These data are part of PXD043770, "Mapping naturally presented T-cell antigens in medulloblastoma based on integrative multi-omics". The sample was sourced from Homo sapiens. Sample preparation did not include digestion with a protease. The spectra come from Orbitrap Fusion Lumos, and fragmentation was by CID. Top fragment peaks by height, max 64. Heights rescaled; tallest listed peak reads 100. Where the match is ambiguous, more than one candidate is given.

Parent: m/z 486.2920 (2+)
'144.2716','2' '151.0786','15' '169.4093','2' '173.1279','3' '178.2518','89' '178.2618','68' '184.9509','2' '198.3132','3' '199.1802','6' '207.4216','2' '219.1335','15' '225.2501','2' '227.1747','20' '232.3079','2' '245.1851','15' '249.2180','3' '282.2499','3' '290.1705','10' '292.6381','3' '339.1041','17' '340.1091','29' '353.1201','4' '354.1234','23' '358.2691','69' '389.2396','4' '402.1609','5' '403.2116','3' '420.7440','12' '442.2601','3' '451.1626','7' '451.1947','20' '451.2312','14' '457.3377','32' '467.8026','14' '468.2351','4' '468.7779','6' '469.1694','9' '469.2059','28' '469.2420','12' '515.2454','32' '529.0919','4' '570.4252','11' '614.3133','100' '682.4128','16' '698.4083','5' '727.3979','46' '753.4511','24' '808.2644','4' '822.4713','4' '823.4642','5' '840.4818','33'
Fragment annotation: y2 +LL 245.1851; y3 +I 358.2691; y4 +V 457.3377; y5 +I 570.4252; b4 402.1609; b5 +I 515.2454; b6 +V 614.3133; b7 +I 727.3979; b8 +L 840.4818; y2-18 227.1747; b8-18 822.4713
Likeliest peptide: GQSEIVILL (confidence 0.98)
Calculated mass: 970.5699 Da
Precursor error: -0.5 ppm
Matched intensity: 43%
Backbone bonds with an ion: 5 of 8
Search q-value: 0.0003
From protein: Zinc finger FYVE domain-containing protein 9 (ZFYVE9, O95405)
Protein positions: 974-982
Protein's organism: Homo sapiens